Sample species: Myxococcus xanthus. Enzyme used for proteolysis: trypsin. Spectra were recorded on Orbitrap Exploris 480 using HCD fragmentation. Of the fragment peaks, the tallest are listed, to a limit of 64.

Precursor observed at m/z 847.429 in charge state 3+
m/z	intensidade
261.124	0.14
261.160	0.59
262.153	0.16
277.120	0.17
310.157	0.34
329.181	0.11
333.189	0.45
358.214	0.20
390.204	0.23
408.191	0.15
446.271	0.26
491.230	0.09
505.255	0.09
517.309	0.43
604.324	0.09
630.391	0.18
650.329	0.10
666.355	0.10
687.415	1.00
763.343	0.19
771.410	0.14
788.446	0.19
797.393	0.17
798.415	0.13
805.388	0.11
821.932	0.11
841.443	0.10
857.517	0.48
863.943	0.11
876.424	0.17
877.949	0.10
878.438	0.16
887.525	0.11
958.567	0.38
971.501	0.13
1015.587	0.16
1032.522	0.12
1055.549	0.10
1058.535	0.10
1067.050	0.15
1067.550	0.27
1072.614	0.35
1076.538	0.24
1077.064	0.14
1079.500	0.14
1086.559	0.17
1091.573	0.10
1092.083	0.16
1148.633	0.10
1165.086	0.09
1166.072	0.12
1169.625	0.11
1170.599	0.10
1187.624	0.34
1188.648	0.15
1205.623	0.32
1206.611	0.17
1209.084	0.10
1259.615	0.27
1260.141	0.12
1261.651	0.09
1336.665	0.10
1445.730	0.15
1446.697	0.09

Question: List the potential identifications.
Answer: IFEPYFTTK[Biotin]DGGTGLGLAIASR
Match probability: 0.90

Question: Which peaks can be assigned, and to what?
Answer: y2 262.153, y3 333.189, y4 446.271, y5 517.309, y6 630.391, y7 687.415, y9 857.517, y10 958.567, y11 1015.587, y12 1072.614, y13 1187.624, y14^2+ 771.410, y15^2+ 821.932, b2 261.160, b3 390.204, b5 650.329, b6 797.393, b11^2+ 763.343, y13-H2O 1169.625, y13-NH3 1170.599, y16-NH3^2+ 863.943, y19-H2O^2+ 1067.050, y19-NH3^2+ 1067.550, precursor-H2O^3+ 841.443, internal PY 261.124, internal FE 277.120, internal GTGL 329.181, internal PYF 408.191

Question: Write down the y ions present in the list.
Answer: y2, y3, y4, y5, y6, y7, y9, y10, y11, y12, y13, y14 and y15.

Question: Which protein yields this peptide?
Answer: Signal transduction histidine-protein kinase/phosphatase MprB (HNV28_31690, A0A7Y4IP33), residues 499 to 520.

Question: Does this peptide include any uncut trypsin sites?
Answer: Zero.